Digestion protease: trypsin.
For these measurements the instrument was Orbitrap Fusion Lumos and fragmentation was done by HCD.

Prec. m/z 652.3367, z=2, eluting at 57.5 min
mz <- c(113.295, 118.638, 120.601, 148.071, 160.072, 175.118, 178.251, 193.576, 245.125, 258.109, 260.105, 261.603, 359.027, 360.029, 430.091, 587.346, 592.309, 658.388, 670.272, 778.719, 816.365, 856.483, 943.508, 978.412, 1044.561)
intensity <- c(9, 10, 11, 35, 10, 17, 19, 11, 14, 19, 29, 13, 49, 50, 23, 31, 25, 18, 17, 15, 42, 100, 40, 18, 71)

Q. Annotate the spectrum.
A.
- y1, 175.118
- b2, 260.105
- y5, 587.346
- y6, 658.388
- y8, 856.483
- y9, 943.508
- y10, 1044.561

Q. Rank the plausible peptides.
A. MQTSPTAPTTLR [99%]

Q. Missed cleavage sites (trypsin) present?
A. It has none.